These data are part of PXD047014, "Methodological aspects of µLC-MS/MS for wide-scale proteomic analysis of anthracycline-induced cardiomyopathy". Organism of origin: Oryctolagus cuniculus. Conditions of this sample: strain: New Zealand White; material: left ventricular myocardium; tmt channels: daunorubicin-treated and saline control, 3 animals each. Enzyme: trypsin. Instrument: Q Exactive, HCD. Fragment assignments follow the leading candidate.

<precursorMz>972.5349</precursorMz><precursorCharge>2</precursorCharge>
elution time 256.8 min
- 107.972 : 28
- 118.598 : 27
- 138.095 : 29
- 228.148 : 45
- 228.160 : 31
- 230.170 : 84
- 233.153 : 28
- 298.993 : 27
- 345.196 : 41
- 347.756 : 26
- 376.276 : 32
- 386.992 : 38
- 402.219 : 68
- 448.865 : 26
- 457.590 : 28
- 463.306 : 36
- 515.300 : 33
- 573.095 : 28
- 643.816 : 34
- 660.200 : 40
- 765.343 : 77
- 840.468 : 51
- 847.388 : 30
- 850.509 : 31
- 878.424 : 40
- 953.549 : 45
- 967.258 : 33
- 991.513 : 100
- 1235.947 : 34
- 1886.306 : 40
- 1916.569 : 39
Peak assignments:
376.276,y1
463.306,y2
840.468,y5
953.549,y6
345.196,b1
402.219,b2
515.300,b3
765.343,b5
878.424,b6
991.513,b7
230.170,cleaved tag
Best candidate: (+229.16)-DGIC(+45.99)TLLITEFSK(+229.16) (confident, 99%)
Calculated monoisotopic mass: 1943.0514 Da | Precursor error: +2.0 ppm | Bonds covered: 9 of 12 | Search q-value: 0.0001 | Protein match: Myomesin-1 (MYOM1, A0A5F9DAG5) | Species: Oryctolagus cuniculus